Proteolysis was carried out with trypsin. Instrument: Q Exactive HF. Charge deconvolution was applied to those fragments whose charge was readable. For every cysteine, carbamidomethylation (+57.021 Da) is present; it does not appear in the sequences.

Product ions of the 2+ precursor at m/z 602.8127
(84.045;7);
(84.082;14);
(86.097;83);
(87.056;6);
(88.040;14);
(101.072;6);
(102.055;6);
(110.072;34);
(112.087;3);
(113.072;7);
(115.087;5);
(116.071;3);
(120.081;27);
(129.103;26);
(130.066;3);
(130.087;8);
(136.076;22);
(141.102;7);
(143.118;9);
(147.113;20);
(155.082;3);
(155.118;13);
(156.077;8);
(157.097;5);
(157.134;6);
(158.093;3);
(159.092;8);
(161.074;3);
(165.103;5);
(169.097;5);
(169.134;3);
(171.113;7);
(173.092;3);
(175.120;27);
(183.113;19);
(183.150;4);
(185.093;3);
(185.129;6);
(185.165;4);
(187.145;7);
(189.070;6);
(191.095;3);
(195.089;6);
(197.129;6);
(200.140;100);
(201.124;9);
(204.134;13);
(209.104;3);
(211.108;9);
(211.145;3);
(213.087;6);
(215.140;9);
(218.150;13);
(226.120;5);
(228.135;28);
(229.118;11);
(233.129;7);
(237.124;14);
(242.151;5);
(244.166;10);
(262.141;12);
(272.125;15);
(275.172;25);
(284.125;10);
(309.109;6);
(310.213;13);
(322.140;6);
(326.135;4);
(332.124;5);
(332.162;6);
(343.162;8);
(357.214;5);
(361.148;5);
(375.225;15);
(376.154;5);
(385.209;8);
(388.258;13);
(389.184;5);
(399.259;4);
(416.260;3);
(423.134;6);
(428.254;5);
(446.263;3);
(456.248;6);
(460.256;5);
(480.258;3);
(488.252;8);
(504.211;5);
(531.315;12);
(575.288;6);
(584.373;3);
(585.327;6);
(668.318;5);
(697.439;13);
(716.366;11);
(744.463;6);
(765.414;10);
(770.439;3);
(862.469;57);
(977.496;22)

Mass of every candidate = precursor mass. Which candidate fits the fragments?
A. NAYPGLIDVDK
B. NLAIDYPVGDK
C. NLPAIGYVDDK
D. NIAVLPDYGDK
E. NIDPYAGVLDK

E.

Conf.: confident, 99%
Fragment annotation: imm(K-NH3) at 84.08, imm(L/I) at 86.10, a1 at 87.06, imm(D) at 88.04, y1-H2O at 129.10, y1-NH3 at 130.09, imm(Y) at 136.08, y1 at 147.11, a2 at 200.14, b2-NH3 at 211.11, b2 at 228.14, y2 at 262.14, b3-NH3 at 326.14, internal-PYA at 332.16, b3 at 343.16, y3-H2O at 357.21, y3 at 375.23, internal-DPY at 376.15, internal-GVLD at 385.21, internal-PYAG at 389.18, internal-PYAGV at 488.25, y5 at 531.32, y6-NH3 at 585.33, y7 at 765.41, y8 at 862.47, y9 at 977.50